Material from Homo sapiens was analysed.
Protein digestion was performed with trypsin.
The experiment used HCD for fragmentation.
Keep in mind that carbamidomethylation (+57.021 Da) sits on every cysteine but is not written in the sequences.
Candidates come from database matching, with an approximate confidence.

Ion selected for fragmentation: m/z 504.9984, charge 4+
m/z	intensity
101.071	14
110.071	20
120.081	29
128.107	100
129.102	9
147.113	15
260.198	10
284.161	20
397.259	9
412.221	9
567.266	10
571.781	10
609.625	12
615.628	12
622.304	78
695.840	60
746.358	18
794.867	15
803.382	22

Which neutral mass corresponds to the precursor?
That works out to 2015.964 Da: (m/z − 1.00728) × 4.

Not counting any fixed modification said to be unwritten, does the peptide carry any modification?
Yes, it is modified: acetylation on the N-terminus.

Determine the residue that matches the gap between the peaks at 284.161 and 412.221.
The two peaks differ by 128.060; this matches glutamine (Q), residue mass 128.059.

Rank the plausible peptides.
#1 (ac)-IQQNTFTRWCNEHLK, 99%

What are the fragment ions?
101.071 → Imm-Q
110.071 → Imm-H
120.081 → Imm-F
128.107 → a1+
129.102 → y1-H2O+
147.113 → y1+
260.198 → y2+
284.161 → b2+
397.259 → y3+
412.221 → b3+
571.781 → y8++
622.304 → y9++
695.840 → y10++
794.867 → y12-NH3++
803.382 → y12++

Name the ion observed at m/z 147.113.
m/z 147.113 = y1+; the last residue (K), charge 1+.

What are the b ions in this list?
b2 and b3.